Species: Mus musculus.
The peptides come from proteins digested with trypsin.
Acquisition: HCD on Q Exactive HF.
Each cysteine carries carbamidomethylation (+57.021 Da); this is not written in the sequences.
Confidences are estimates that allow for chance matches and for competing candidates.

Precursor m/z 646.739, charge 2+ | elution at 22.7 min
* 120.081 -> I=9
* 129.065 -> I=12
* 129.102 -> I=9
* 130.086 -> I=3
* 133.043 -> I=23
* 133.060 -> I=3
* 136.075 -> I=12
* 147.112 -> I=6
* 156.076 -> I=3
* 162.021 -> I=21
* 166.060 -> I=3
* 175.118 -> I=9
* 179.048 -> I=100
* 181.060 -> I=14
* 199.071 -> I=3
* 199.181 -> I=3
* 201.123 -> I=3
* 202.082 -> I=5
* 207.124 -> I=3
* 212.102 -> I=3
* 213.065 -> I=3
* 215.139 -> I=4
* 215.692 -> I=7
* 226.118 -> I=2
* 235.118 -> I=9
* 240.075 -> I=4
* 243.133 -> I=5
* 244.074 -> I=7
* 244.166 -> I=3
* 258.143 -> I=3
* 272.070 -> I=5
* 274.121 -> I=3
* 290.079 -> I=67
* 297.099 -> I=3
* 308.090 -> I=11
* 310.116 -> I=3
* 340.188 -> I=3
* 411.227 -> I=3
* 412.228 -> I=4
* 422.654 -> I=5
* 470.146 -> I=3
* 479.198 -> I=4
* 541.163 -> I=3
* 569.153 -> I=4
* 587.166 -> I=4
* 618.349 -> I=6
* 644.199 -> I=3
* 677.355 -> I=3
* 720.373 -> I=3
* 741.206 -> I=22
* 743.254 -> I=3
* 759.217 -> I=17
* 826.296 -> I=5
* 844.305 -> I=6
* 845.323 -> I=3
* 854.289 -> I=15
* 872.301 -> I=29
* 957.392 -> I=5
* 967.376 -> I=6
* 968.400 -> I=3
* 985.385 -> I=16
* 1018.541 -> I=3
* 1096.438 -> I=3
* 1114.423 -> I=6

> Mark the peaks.
133.043 C(cam) immonium | 179.048 y1 | 215.139 int(LE-CO) | 243.133 int(LE) | 272.070 b2-H2O | 290.079 b2 | 308.090 y2 | 310.116 int(HGD) | 470.146 int(CHGD) | 569.153 b4-H2O | 587.166 b4 | 741.206 b6-H2O | 759.217 b6 | 844.305 a7 | 854.289 b7-H2O | 872.301 b7 | 957.392 a8 | 967.376 b8-H2O | 985.385 b8 | 1114.423 b9

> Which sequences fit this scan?
ECCHGDLLEC (secure)

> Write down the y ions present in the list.
y1 and y2.

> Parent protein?
Albumin (Alb, P07724), residues 268 to 277; it is shared, with other genes numbering 2.

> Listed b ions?
b2, b4, b6, b7, b8 and b9.